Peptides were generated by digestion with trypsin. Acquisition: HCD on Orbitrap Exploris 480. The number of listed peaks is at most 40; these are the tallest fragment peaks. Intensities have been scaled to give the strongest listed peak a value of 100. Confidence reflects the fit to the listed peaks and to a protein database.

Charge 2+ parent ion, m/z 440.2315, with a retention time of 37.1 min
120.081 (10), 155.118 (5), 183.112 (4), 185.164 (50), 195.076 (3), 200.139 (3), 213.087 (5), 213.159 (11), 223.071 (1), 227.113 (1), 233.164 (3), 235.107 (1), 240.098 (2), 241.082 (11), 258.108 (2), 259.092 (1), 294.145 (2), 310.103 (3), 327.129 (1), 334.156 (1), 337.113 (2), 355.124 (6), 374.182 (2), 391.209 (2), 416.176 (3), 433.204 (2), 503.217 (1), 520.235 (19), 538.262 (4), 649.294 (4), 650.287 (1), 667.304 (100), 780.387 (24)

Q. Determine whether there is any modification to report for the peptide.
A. No modification to report.

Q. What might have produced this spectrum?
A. VLFSREE (confidence 0.98)

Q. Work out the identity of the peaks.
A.
| m/z | ion |
|---|---|
| 120.081 | immonium F |
| 185.164 | a2 |
| 213.159 | b2 |
| 235.107 | internal-FS |
| 259.092 | y2-H2O |
| 334.156 | y5 2+ |
| 391.209 | internal-FSR |
| 416.176 | y3-NH3 |
| 433.204 | y3 |
| 520.235 | y4 |
| 649.294 | y5-H2O |
| 667.304 | y5 |
| 780.387 | y6 |

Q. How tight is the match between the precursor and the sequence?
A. Error in ppm: -1.5 (calculated m/z 440.2322).

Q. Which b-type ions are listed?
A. b2.

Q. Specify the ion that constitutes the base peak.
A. m/z 667.304 = y5; the last 5 residues (FSREE), charge 1+.